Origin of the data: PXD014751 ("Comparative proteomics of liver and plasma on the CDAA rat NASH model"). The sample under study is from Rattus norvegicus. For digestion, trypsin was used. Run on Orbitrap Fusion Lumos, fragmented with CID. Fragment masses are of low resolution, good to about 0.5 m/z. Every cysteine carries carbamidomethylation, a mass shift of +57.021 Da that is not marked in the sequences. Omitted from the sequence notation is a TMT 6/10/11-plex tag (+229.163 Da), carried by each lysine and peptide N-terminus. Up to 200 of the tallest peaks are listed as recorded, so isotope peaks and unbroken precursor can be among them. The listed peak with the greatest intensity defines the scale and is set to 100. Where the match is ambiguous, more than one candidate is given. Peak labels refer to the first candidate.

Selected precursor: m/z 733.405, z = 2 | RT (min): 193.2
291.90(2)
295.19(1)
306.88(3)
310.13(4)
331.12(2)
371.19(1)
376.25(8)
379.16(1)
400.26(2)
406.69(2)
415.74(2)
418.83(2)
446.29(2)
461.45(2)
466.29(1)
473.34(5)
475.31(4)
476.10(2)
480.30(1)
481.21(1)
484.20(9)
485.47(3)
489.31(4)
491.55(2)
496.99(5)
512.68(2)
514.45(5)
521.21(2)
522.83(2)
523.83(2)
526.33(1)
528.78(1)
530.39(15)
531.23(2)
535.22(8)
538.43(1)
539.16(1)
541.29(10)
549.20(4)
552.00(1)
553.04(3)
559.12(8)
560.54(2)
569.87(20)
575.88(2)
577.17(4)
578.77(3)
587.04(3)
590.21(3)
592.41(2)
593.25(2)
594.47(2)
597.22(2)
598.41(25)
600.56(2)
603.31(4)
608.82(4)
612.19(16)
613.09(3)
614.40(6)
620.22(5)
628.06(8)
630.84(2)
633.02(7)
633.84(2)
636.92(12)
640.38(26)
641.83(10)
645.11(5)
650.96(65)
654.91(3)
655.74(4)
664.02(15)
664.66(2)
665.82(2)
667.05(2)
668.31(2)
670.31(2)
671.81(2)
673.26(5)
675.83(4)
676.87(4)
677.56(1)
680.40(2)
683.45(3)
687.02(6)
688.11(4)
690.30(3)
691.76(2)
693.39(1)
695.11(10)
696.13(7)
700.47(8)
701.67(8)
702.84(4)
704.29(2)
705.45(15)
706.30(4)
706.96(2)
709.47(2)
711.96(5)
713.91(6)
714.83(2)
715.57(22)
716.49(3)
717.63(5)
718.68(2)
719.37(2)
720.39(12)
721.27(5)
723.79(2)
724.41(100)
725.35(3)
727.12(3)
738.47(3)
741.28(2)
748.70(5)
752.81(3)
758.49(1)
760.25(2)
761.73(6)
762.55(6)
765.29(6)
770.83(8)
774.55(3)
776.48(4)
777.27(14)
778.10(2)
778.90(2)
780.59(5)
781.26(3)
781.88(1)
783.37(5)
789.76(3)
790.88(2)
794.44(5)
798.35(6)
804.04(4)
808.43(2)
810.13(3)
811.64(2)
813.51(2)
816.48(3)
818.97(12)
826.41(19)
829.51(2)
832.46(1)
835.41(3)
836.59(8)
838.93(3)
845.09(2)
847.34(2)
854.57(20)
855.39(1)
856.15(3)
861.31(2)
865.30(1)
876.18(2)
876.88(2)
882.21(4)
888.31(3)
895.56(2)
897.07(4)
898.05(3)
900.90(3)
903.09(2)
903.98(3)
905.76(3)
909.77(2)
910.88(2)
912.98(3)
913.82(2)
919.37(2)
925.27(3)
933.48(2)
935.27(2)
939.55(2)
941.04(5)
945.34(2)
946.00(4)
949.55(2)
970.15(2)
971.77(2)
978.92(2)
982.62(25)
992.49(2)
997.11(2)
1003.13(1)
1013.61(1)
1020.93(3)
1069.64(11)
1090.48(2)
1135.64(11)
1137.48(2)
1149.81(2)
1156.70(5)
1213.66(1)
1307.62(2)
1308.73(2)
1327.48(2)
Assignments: 310.13 y3, 484.20 y5, 612.19 y6, 826.41 y8, 1135.64 y11, 331.12 b1, 541.29 b3, 640.38 b4, 854.57 b6, 982.62 b7, 1069.64 b8, 1156.70 b9, 836.59 b6-18, 724.41 precursor-18^2, 613.09 y6 13C, 855.39 b6 13C
Best hit: TPLVTIQSSGSF - 99%
Molecular formula: C63[13C]4H109N14[15N]O21
Explained intensity: 26%
Bond coverage: 7 of 11
Taxon: Rattus norvegicus
Precursor neutral mass: 1464.795 Da
Termini: one end was not made by the enzyme
Residues the ladder does not order: P2-L3, T5-I6, G10-F12